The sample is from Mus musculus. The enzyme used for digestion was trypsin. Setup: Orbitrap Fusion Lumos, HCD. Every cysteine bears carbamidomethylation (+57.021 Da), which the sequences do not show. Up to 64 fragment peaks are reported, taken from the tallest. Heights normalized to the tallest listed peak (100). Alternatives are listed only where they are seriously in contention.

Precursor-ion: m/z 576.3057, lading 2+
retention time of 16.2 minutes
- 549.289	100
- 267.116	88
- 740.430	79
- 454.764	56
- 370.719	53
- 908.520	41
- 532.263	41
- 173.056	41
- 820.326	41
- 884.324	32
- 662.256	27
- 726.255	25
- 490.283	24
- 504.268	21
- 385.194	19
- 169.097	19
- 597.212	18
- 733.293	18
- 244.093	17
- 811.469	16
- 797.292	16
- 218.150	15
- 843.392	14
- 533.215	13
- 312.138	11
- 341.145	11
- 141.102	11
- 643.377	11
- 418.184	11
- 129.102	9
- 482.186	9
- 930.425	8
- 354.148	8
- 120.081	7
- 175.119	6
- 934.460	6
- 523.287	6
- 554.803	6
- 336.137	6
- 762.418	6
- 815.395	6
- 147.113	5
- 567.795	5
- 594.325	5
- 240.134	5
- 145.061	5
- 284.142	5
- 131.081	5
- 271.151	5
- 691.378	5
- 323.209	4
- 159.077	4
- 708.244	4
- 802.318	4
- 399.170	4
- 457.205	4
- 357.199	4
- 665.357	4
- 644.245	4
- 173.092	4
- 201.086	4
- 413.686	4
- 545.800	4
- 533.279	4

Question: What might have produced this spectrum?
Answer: [Carbamyl]-EAPAPPKAEAK
Certainty: 90%

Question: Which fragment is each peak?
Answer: 129.102: y1-H2O, 145.061: a1, 147.113: y1, 173.056: b1, 218.150: y2, 240.134: int APA, 244.093: b2, 323.209: int PPK, 341.145: b3, 370.719: y7 2+, 454.764: y9 2+, 490.283: y10 2+, 523.287: int PPKAE, 567.795: precursor-NH3 2+, 594.325: int PPKAEA, 643.377: y6, 740.430: y7, 811.469: y8, 908.520: y9, 934.460: b9